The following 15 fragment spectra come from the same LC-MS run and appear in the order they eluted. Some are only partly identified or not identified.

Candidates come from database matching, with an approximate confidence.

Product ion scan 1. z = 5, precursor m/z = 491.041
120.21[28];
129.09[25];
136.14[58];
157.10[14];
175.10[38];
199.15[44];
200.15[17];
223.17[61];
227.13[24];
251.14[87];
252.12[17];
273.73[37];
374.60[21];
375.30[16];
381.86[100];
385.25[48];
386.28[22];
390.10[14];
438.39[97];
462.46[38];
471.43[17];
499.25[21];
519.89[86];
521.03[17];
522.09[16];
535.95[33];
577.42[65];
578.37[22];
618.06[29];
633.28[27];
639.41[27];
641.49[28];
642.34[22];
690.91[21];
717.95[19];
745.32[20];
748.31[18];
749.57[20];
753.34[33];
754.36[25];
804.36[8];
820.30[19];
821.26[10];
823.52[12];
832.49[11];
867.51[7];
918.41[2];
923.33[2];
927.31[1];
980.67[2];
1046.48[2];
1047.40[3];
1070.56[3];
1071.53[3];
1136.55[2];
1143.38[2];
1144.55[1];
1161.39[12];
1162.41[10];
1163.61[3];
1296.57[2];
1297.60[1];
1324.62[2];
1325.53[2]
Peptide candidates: {"HLPEATHHFPEDYITDRSQR isolated at M+2": "confident, 99%"}
Molecular formula: C107H157N33O34; Theoretical neutral mass: 2448.1571 Da; Observed mass: 2450.169 Da (M+2 peak); Order not fixed by the main ion series: H1-L2, P3-H7, P10-E11, T15-D16, R17-Q19
Matched peaks: 381.86 [y6++], 438.39 [y7++], 251.14 [b2+], 519.89 [y8++], 577.42 [y9++], 223.17 [a2+], 136.14 [Y immonium], 462.46 [b8++], 175.10 [y1+], 273.73 [y4++], 535.95 [b9++], 120.21 [F immonium], 745.32 [y6-NH3+], 471.43 [b12+++], 390.10 [y3+ or b10+++], 157.10 [y1-H2O+], 823.52 [y13-H2O++], 832.49 [y13++], 1070.56 [b9+], 923.33 [b8+], 1296.57 [b11+], 1297.60 [b11+ M+1]

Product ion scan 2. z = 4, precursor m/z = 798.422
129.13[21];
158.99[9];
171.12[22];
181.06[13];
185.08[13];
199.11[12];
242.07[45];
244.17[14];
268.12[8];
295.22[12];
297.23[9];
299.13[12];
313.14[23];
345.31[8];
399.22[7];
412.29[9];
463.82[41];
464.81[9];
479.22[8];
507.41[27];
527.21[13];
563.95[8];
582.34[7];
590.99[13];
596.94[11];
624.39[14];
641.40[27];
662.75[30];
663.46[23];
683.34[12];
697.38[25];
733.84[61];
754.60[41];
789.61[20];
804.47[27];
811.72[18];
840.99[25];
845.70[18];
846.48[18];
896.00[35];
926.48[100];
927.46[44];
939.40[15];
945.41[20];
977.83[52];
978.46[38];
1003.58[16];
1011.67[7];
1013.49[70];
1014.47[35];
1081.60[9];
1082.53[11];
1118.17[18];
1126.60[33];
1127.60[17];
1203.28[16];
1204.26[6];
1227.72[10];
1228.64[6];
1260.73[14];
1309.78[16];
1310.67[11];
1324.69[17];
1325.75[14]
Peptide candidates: {"ASTPSQVN[+0.9840]GITGAKSPAPSNPTLSPSTPAKTPK": "fairly confident, 85%"}
Molecular formula: C137H228N38O49; Theoretical neutral mass: 3189.6517 Da; Observed mass: 3189.659 Da; Order not fixed by the main ion series: A1-S2, P4-V7, G9-I10, T11-A13, K14-S15, P16-N20, P25-T27, P28-K30, P32-K33
Matched peaks: 926.48 [y9+], 1013.49 [y10+], 977.83 [y30+++], 242.07 [b3-H2O+], 927.46 [y9+ M+1], 463.82 [y9++], 1014.47 [y10+ M+1], 896.00 [y18++], 1126.60 [y11+], 662.75 [y13++], 641.40 [y6+], 507.41 [y10++], 840.99 [y26+++], 129.13 [y1-H2O+], 1118.17 [y23++], 1127.60 [y11+ M+1], 1324.69 [y13+], 1203.28 [y25++], 1003.58 [y20++], 939.40 [y19++ or b10-NH3+], 624.39 [y6-NH3+], 1325.75 [y13+ M+1], 1260.73 [y26++], 244.17 [y2+], 527.21 [y5-NH3+], 1227.72 [y12+], 158.99 [b2+], 345.31 [y3+], 563.95 [y11++], 1011.67 [y31+++], 1228.64 [y12+ M+1]

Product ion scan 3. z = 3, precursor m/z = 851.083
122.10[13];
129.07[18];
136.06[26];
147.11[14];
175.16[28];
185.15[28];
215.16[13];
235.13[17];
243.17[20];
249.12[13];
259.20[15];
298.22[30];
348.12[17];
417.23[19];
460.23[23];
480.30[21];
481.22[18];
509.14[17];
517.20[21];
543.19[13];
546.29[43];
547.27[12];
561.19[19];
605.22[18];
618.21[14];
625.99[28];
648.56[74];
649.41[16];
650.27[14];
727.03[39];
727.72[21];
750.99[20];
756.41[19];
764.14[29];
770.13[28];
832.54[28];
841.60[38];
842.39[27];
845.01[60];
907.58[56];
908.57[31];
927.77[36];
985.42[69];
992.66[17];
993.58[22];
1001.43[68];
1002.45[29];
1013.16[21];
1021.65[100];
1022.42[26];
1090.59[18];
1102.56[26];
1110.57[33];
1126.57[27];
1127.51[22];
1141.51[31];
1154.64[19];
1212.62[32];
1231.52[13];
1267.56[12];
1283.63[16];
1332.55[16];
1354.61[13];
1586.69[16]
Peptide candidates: {"LEEHGMTQLGENHDITLDVSRR isolated at M+1": "fairly confident, 85%"}
Molecular formula: C105H172N34O38S; Theoretical neutral mass: 2549.2292 Da; Observed mass: 2550.227 Da (M+1 peak); Order not fixed by the main ion series: L1-E2, G5-M6, T7-L9, G10-D18, V19-S20
Matched peaks: 1021.65 [y18++], 845.01 [parent-H2O+++], 727.03 [y19+++], 927.77 [y16++], 1110.57 [b20++], 175.16 [y1+], 517.20 [y4+], 243.17 [b2+], 756.41 [y13++], 1154.64 [y20++], 509.14 [b4+], 259.20 [y4++], 215.16 [a2+]

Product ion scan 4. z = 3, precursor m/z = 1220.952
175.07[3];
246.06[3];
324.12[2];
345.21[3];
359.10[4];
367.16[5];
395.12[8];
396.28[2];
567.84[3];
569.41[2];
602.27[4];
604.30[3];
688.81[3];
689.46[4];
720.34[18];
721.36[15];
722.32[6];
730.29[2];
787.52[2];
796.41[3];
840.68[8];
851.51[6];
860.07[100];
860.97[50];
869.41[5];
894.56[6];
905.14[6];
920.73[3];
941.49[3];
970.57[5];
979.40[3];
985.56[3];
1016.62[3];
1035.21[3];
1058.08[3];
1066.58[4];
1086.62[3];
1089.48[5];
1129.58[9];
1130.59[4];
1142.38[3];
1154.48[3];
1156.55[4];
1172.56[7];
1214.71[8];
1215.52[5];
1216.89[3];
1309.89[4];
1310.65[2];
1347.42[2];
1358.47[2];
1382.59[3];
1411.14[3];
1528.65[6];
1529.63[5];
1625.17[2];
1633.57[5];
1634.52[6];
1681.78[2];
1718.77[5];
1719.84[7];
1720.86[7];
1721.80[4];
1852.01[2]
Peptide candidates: {"LSGHPEFEAGNVHTDFIPQHHKDLLPSHSTIAK isolated at M+1": "fairly confident, 90%"}
Molecular formula: C164H247N47O49; Theoretical neutral mass: 3658.8281 Da; Observed mass: 3659.834 Da (M+1 peak); Order not fixed by the main ion series: L1-H4, P5-D15, F16-I17, P18-D23, P26-K33
Matched peaks: 840.68 [y8+], 1214.71 [parent-H2O+++], 395.12 [b4+], 905.14 [y16++], 367.16 [a4+], 1633.57 [y29++], 1066.58 [y10+], 1035.21 [y18++], 796.41 [b15++], 396.28 [b4+ M+1], 1852.01 [b17+]

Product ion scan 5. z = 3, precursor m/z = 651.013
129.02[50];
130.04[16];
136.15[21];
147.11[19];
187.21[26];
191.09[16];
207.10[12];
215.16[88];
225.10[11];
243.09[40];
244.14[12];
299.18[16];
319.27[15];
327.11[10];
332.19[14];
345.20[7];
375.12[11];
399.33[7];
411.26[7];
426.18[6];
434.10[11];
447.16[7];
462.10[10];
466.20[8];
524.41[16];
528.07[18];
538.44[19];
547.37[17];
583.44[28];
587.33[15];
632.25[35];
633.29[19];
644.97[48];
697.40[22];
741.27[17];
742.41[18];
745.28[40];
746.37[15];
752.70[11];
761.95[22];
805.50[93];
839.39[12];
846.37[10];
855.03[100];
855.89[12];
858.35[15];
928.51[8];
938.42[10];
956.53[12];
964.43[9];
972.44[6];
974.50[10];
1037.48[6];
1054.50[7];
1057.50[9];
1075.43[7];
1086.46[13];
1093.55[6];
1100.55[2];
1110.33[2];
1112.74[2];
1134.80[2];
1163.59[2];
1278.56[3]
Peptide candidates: {"EIVSELDK[+42.0106]HIIGQDNAK": "leaning, 75%"}
Observed mass: 1950.017 Da
Matched peaks: 855.03 [y15++], 805.50 [y14++], 215.16 [a2+], 129.02 [y1-H2O+], 644.97 [parent-H2O+++], 243.09 [b2+], 745.28 [y7+], 632.25 [y6+], 583.44 [y10++], 697.40 [y12++], 761.95 [y13++], 147.11 [y1+], 538.44 [b9-H2O++], 633.29 [y6+ M+1], 547.37 [b9++], 858.35 [y8+ or b15-H2O++], 746.37 [y7+ M+1], 332.19 [y3+], 956.53 [b8+], 225.10 [b2-H2O+], 938.42 [b8-H2O+], 447.16 [y4+], 1075.43 [b9-H2O+], 411.26 [b4-H2O+], 1093.55 [b9+]

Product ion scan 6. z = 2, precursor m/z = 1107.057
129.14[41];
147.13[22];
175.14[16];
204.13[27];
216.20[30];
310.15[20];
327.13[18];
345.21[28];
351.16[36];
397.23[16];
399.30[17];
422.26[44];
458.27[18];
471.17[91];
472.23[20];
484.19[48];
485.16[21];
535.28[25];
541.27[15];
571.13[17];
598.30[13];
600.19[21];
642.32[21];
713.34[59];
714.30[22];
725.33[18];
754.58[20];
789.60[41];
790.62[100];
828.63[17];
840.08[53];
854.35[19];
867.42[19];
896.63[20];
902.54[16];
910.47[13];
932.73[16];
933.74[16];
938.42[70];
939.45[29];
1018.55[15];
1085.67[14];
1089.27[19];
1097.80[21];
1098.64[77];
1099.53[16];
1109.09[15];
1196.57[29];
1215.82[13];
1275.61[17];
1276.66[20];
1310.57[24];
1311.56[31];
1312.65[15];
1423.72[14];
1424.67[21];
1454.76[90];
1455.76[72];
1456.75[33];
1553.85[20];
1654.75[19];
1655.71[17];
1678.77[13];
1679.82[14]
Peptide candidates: {"RQAN[+0.9840]ELPGAPSQEEAVIAFGK": "leaning, 70%", "RQ[+0.9840]ANELPGAPSQEEAVIAFGK": "doubtful, 15%"}
Observed mass: 2212.099 Da
Matched peaks under the best match: 790.62 [b15++], 471.17 [b4+], 938.42 [b9+], 713.34 [b6+], 840.08 [b16++], 422.26 [y4+], 129.14 [a1+], 351.16 [y3+], 939.45 [b9+ M+1], 204.13 [y2+], 535.28 [y5+], 147.13 [y1+], 714.30 [b6+ M+1], 600.19 [b5+], 472.23 [b4+ M+1], 896.63 [b17++], 867.42 [b8+], 1275.61 [y12+], 1018.55 [b10-NH3+], 1679.82 [b16+ M+1], 910.47 [a9+], 1678.77 [b16+]

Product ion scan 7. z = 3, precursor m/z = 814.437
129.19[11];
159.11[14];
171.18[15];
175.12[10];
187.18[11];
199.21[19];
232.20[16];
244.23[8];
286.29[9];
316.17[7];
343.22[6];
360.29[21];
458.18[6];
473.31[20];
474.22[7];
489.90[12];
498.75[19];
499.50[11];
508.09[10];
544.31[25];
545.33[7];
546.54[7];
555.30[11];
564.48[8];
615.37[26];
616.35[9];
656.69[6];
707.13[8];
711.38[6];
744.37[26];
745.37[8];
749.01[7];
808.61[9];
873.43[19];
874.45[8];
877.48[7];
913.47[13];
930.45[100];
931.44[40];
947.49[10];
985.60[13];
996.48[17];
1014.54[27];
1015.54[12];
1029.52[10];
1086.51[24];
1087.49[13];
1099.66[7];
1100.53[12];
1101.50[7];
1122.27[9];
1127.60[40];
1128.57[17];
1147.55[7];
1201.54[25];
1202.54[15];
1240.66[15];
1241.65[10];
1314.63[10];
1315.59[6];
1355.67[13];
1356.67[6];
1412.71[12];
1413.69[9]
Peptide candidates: no confident match
Observed mass: 2440.289 Da

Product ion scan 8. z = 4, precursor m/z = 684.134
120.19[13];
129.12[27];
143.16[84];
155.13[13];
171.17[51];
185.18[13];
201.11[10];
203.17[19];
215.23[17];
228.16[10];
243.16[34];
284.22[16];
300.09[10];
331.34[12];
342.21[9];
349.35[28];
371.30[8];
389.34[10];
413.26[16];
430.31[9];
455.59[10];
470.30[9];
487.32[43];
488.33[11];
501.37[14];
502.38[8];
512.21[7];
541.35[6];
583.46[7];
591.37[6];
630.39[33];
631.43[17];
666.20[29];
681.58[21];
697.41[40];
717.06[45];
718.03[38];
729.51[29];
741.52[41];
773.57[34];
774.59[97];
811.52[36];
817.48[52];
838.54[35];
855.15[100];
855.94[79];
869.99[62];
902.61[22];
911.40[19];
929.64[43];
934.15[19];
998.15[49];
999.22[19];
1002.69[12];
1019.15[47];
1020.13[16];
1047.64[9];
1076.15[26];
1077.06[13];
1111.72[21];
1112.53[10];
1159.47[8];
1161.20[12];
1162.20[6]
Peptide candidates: {"AVLEVAGVHNVLAK[+42.0106]AYGSTNPINVVR": "tentative, 40%"}
Observed mass: 2732.507 Da
Matched peaks: 855.15 [y24+++], 774.59 [y22+++], 143.16 [a2+], 817.48 [y23+++], 171.17 [b2+], 998.15 [y18++], 1019.15 [b20++], 929.64 [y17++], 487.32 [y4+], 741.52 [y21+++], 697.41 [y6+], 811.52 [y7+], 349.35 [y6++], 1076.15 [y20++], 902.61 [b18-H2O++], 1111.72 [y21++], 911.40 [b18++], 413.26 [b4+], 284.22 [b3+], 1161.20 [y22++], 488.33 [y4+ M+1], 470.30 [y4-NH3+], 1047.64 [y19++], 512.21 [b5+]

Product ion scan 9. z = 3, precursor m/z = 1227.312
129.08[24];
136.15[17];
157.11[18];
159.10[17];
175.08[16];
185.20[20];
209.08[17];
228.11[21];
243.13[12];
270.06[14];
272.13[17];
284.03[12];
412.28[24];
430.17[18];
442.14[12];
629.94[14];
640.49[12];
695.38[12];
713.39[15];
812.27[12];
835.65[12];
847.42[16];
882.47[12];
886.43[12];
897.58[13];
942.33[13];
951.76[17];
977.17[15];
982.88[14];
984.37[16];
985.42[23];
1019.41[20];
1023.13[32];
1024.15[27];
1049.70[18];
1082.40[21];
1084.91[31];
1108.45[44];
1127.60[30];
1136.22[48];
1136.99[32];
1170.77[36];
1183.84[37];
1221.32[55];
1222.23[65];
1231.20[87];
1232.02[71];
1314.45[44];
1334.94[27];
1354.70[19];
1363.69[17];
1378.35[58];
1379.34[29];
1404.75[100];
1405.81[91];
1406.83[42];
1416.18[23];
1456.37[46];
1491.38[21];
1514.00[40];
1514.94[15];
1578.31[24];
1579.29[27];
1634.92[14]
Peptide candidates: {"AIVQLEDGVQISSGDTLARIPQ[+0.9840]ESGGTKDITGGLPR": "fairly confident, 85%"}
Molecular formula: C156H263N45O57; Theoretical neutral mass: 3678.9064 Da; Observed mass: 3678.914 Da; Order not fixed by the main ion series: A1-I2, G8-V9, I11-S13, G14-D15, T16-A18, R19-P21, Q22-E23, S24-K28, I30-G32, G33-L34
Matched peaks: 1378.35 [y27++], 1221.32 [parent-H2O+++], 1456.37 [y29++], 1314.45 [y26++], 1514.00 [y30++], 1170.77 [y23++], 1084.91 [y21++], 1578.31 [y31++], 412.28 [b4+], 1082.40 [b21++], 185.20 [b2+], 157.11 [a2+ or y1-H2O+], 951.76 [b28+++], 272.13 [y2+], 175.08 [y1+], 713.39 [y7+], 1634.92 [y32++], 629.94 [y13++], 942.33 [y18++], 897.58 [a9+], 695.38 [y7-H2O+], 442.14 [y4+], 284.03 [b3+]

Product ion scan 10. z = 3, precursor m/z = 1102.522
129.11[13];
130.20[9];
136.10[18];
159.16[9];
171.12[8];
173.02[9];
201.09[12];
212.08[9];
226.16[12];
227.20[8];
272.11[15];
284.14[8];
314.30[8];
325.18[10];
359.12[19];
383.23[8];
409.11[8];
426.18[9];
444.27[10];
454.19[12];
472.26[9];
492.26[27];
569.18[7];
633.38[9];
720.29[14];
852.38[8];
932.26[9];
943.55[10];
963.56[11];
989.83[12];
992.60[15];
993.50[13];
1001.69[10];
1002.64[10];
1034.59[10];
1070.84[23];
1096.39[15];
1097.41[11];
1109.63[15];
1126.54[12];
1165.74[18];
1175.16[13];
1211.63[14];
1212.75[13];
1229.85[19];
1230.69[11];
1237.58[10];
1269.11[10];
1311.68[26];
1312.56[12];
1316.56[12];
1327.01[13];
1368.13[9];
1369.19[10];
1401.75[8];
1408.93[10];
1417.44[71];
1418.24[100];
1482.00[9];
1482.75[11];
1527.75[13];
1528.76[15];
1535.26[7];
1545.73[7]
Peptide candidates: {"IGTAEPDYGALYEGRN[+0.9840]PGFYVEANPMPTFK": "tentative, 40%"}
Observed mass: 3304.544 Da
Matched peaks: 1417.44 [y25++], 492.26 [y4+], 1311.68 [y23++], 1229.85 [y22++], 136.10 [Y immonium], 1109.63 [y19++], 272.11 [b3+], 720.29 [y6+], 129.11 [y1-H2O+], 454.19 [b5-H2O+], 963.56 [y17++], 1034.59 [y9+], 1369.19 [y24++], 325.18 [b4-H2O+], 932.26 [b18++], 1482.00 [y26++], 472.26 [b5+], 171.12 [b2+], 569.18 [b6+]

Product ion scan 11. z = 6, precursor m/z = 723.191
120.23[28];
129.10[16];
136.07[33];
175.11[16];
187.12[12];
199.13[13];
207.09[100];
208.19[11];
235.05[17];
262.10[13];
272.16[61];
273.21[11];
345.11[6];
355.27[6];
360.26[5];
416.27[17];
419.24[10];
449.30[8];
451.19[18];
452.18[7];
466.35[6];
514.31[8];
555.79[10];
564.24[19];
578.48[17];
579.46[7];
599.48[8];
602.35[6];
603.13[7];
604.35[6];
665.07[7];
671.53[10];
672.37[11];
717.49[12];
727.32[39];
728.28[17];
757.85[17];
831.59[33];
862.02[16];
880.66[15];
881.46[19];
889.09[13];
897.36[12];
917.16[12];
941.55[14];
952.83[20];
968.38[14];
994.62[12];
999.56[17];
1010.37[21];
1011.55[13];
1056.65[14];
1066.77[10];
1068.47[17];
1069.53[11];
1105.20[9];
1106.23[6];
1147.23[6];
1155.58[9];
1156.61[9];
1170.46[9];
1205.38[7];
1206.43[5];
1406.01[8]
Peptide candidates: {"SFNDDAMLIEKFVDTPRHVEVQVFGDHHGNAVYLFER isolated at M+2": "fairly confident, 90%"}
Molecular formula: C195H287N53O58S; Theoretical neutral mass: 4331.0858 Da; Observed mass: 4333.102 Da (M+2 peak); Order not fixed by the main ion series: S1-F2, N3-L8, I9-V13, D14-E20, V21-V23, G25-H27, G29-N30, A31-V32, F35-E36
Matched peaks: 207.09 [a2+], 727.32 [y5+], 136.07 [Y immonium], 831.59 [y14++], 564.24 [y4+], 451.19 [y3+], 757.85 [y13++], 235.05 [b2+], 728.28 [y5+ M+1], 1068.47 [y9+], 175.11 [y1+], 941.55 [y24+++], 897.36 [y7+], 994.62 [y17++], 1069.53 [y9+ M+1], 449.30 [y7++], 452.18 [y3+ M+1], 603.13 [y10++], 1147.23 [y29+++]

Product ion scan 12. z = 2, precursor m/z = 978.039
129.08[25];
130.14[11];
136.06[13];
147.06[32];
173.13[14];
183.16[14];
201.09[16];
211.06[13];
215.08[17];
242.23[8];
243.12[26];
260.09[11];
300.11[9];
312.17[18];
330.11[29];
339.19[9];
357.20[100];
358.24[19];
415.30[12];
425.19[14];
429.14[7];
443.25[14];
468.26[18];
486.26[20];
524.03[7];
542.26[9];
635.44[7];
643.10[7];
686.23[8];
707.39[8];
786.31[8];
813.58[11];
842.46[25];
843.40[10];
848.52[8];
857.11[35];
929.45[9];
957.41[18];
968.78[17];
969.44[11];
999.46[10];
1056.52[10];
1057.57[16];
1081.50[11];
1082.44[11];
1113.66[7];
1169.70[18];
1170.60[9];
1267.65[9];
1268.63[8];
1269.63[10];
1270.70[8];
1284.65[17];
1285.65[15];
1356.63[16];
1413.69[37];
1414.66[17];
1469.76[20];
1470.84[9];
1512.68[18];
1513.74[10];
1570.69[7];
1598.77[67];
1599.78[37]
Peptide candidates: {"LESLVEDLVN[+0.9840]RSIEPLK": "confident, 99%"}
Molecular formula: C86H147N21O30; Theoretical neutral mass: 1954.0623 Da; Observed mass: 1954.063 Da; Order not fixed by the main ion series: L1-E2
Matched peaks: 357.20 [y3+], 1598.77 [b14+], 1599.78 [b14+ M+1], 1413.69 [y12+], 857.11 [y15++], 147.06 [y1+], 330.11 [b3+], 243.12 [b2+], 842.46 [y7+], 129.08 [y1-H2O+], 486.26 [y4+], 1469.76 [b13+], 358.24 [y3+ M+1], 468.26 [y4-H2O+], 312.17 [b3-H2O+], 1512.68 [y13+], 1169.70 [y10+], 957.41 [y8+], 1284.65 [y11+], 215.08 [a2+], 1414.66 [y12+ M+1], 1356.63 [b12+], 1285.65 [y11+ M+1], 443.25 [b4+], 425.19 [b4-H2O+], 415.30 [a4+], 813.58 [y14++], 260.09 [y2+], 1513.74 [y13+ M+1], 1269.63 [b11+], 1056.52 [y9+], 843.40 [y7+ M+1], 1267.65 [y11-NH3+], 1470.84 [b13+ M+1], 1170.60 [y10+ M+1], 542.26 [b5+], 339.19 [y3-H2O+], 242.23 [y2-H2O+], 786.31 [b7+], 686.23 [y6+], 1268.63 [y11-NH3+ M+1], 707.39 [y12++], 1270.70 [b11+ M+1], 643.10 [y11++], 635.44 [b11++], 1113.66 [b10+], 1570.69 [a14+]

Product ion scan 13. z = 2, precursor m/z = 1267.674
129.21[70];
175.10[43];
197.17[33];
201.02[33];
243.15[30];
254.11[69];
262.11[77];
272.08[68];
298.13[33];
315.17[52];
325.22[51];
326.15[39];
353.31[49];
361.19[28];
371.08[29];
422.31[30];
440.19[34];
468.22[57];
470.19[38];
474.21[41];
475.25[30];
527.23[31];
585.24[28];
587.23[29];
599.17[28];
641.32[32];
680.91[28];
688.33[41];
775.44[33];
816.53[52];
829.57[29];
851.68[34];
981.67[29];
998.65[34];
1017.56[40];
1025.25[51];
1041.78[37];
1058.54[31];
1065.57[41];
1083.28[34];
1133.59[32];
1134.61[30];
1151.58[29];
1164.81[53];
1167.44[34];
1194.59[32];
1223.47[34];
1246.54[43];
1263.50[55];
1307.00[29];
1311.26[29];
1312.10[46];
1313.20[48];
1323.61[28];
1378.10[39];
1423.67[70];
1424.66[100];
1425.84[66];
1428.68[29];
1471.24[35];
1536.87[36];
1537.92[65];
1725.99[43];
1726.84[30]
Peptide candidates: {"GITVNPVQSTITEETFQ[+0.9840]TLLVSR": "tentative, 55%"}
Observed mass: 2533.333 Da
Matched peaks: 1424.66 [y12+], 262.11 [y2+], 254.11 [b3-H2O+], 272.08 [b3+], 1425.84 [y12+ M+1], 1537.92 [y13+], 468.22 [b5-NH3+], 175.10 [y1+], 1725.99 [y15+], 474.21 [y4+], 1065.57 [y9+], 688.33 [y6+], 1194.59 [y10+], 1726.84 [y15+ M+1], 371.08 [b4+], 587.23 [y5+], 1323.61 [y11+], 361.19 [y3+]

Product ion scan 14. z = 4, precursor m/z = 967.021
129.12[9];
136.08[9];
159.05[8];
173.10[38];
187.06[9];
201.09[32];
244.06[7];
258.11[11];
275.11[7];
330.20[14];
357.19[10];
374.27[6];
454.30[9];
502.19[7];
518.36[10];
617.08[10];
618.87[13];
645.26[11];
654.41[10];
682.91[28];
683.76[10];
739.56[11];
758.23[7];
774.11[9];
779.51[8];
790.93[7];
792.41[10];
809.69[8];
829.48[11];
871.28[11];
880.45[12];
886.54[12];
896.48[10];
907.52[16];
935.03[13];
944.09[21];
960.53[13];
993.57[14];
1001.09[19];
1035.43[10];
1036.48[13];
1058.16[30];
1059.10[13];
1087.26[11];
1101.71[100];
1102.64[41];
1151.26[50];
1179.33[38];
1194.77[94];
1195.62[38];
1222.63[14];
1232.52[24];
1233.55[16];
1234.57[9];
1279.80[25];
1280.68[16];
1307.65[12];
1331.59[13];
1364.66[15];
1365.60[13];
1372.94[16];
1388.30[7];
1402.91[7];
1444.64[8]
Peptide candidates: {"SIEPLK[+42.0106]VALQDAGLSVSDIDDVILVGGQTRMPMVQK": "tentative, 45%"}
Observed mass: 3864.055 Da
Matched peaks: 1101.71 [y20++], 1194.77 [y22++], 1151.26 [y21++], 1179.33 [y33+++], 173.10 [a2+], 201.09 [b2+], 1058.16 [y19++], 682.91 [b13++], 1279.80 [y24++], 1232.52 [y11+], 944.09 [y17++], 1372.94 [y26++], 1233.55 [y11+ M+1], 1364.66 [b13+], 330.20 [b3+], 993.57 [b9+], 1222.63 [y34+++], 618.87 [b11++], 1365.60 [b13+ M+1], 1331.59 [y12+], 880.45 [b8+], 1307.65 [b12+], 886.54 [y16++], 258.11 [y2-NH3+], 739.56 [b14++], 357.19 [y3-NH3+], 654.41 [b12++], 617.08 [y11++], 792.41 [b7-NH3+], 129.12 [y1-H2O+], 1444.64 [y13+], 809.69 [b7+], 779.51 [y14++], 790.93 [y22-H2O+++], 275.11 [y2+], 374.27 [y3+]

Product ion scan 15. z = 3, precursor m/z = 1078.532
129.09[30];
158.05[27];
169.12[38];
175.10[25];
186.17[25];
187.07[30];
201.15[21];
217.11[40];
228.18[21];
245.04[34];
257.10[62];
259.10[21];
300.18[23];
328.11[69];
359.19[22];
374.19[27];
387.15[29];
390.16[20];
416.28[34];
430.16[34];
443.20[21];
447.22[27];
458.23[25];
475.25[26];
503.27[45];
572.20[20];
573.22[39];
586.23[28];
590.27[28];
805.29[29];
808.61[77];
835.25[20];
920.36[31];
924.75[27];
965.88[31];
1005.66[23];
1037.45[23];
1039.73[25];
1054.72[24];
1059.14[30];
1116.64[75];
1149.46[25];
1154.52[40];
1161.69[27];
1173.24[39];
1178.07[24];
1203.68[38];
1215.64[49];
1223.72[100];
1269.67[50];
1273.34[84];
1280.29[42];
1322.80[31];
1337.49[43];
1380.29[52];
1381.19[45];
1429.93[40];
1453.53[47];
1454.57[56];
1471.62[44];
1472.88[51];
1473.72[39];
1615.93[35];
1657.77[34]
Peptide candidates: {"AANAFDVDGETAAMLVSVAMN[+0.9840]DDQPIAVLKR": "confident, 98%"}
Molecular formula: C138H225N37O48S2; Theoretical neutral mass: 3232.5744 Da; Observed mass: 3232.574 Da; Order not fixed by the main ion series: A1-N3, G9-V16, S17-V18, A19-M20, Q24-V28, L29-K30
Matched peaks: 1273.34 [y24++], 328.11 [b4+], 257.10 [b3+], 1380.29 [y26++], 1269.67 [y11+], 1215.64 [y23++], 1453.53 [y27++], 1471.62 [y13+], 1154.52 [y10+], 573.22 [b6-NH3+], 1657.77 [y15+], 416.28 [y3+], 1322.80 [y25++], 129.09 [b3++], 590.27 [b6+], 586.23 [y5+ or y16+++], 447.22 [a5+], 924.75 [y8+], 158.05 [y1-NH3+], 475.25 [b5+], 175.10 [y1+], 458.23 [b5-NH3+], 1178.07 [y22-H2O++], 300.18 [a4+], 572.20 [b6-H2O+]

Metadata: Digested with trypsin. MS instrument: Orbitrap Fusion | fragmentation: HCD. Low-resolution MS/MS; allow 0.5 m/z on fragment masses.